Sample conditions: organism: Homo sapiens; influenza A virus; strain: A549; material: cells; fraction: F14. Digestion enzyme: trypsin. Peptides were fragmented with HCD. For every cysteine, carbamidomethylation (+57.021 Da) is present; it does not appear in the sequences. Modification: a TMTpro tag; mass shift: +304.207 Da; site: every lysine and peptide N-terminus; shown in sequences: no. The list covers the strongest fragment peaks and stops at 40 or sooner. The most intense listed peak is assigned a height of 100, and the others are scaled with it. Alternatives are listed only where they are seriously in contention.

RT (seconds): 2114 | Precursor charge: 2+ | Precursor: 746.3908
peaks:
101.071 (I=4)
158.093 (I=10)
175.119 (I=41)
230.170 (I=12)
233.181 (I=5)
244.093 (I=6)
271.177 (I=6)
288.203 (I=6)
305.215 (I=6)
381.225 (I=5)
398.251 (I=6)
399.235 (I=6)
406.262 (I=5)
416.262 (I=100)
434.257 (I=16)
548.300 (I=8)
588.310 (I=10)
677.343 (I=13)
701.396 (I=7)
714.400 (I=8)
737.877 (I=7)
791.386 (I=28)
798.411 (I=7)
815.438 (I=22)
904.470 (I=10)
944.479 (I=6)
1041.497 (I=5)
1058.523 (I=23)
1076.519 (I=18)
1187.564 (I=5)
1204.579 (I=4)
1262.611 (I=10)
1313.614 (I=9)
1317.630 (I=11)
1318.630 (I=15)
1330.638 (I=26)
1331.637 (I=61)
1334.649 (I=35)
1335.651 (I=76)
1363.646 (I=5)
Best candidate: ENENIGDQLR
Certainty: 0.99
Modifications: only the fixed ones | Chemical formula: C55[13C]7H103N17[15N]2O23 | Theoretical neutral mass: 1490.7650 Da | Error: +1.4 ppm | Share of listed intensity explained: 57% | Species: Homo sapiens | Precursor neutral mass: 1490.767 Da | Order taken from the database: G6-D7
Annotated peaks:
416.26 y3
175.12 y1
791.39 b4
1058.52 y9
815.44 y7
1076.52 b7
434.26 b1
677.34 b3
904.47 b5
588.31 y5
158.09 y1-NH3
548.30 b2
798.41 y7-NH3
701.40 y6
737.88 precursor-NH3(2+)
944.48 y8
398.25 y3-H2O
288.20 y2
399.24 y3-NH3
271.18 y2-NH3
244.09 internal NE
305.22 intact tag
406.26 a1
1041.50 y9-NH3
1204.58 b8
101.07 imm Q